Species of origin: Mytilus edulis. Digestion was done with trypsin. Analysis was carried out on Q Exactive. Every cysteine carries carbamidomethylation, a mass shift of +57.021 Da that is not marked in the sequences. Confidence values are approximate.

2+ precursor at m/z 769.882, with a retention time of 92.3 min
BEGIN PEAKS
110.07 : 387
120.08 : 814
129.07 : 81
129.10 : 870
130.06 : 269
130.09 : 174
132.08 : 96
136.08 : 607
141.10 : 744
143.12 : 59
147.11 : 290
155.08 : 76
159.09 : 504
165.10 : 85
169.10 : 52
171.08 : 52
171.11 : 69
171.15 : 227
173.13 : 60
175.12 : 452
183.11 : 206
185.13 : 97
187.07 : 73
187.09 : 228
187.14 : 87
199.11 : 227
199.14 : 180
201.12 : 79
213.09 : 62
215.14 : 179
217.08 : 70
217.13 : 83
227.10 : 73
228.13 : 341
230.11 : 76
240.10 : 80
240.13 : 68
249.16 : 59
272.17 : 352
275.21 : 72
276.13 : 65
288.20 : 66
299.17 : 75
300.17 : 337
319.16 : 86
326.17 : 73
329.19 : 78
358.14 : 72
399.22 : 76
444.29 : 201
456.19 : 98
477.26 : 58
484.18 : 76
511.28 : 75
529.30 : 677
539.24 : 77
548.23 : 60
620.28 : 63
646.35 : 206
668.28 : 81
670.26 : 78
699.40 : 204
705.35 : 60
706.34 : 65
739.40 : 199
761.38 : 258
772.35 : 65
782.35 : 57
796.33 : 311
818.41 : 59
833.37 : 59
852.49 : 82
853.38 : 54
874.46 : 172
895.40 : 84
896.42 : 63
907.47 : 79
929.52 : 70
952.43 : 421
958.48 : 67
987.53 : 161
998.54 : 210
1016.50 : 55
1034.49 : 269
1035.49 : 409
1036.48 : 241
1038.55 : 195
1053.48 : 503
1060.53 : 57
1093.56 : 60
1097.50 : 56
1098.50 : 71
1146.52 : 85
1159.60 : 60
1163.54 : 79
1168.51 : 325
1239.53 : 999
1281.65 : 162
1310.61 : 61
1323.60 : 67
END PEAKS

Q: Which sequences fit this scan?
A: QEGWWLYVSDKK (very strong, 99%)

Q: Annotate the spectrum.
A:
129.10: y1-H2O
130.09: y1-NH3
136.08: Y immonium
147.11: y1
159.09: W immonium
230.11: a2
240.10: b2-H2O
275.21: y2
477.26: y4
484.18: b4-NH3
670.26: b5-NH3
739.40: y6
761.38: precursor-NH3(2+)
782.35: b6-H2O
852.49: y7
1038.55: y8
1281.65: y10

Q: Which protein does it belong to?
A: SEC63 (MEDL_59990, A0A8S3V030), residues 659 to 670.

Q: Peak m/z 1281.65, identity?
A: The peak at m/z 1281.65 belongs to y10, i.e. the last 10 residues (GWWLYVSDKK), charge 1+.

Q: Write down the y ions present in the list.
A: y1, y2, y4, y6, y7, y8 and y10.